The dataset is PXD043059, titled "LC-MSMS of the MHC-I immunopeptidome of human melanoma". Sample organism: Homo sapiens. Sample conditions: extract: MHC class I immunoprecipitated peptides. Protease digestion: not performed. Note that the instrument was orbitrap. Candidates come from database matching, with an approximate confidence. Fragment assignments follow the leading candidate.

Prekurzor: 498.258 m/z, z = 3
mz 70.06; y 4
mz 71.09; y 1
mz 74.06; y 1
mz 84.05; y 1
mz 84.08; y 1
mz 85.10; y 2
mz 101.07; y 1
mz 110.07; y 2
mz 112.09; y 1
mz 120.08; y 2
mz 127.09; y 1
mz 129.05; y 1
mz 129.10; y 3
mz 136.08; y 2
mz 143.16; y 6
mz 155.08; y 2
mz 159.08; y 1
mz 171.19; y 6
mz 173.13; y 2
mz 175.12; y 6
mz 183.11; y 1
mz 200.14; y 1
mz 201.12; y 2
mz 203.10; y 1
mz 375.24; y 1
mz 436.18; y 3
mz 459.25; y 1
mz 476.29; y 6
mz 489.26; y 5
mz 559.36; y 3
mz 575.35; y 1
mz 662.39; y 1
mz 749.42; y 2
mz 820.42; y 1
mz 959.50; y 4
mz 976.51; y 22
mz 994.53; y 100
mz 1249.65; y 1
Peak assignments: y1 +R (175.12), y3 +VT (375.24), y4 +T (476.29), y5 +V (575.35), y6 +S (662.39), y7 +S (749.42), b2 +GP (155.08), y10-H2O (976.51), a2 (127.09), internal SA (159.08), internal IS-CO (173.13), internal IS-H2O (183.11), internal IS (201.12), immonium P (70.06), immonium T (74.06), immonium R-NH3 (112.09)
Possible peptides:
1. GPISSGSSASSVTVTR, 99%
Monoisotopic mass: 1491.7529 Da
Matched intensity: 27%
Bonds covered: 7 of 15
Order taken from the database: G1-P2, I3-A9, V14-T15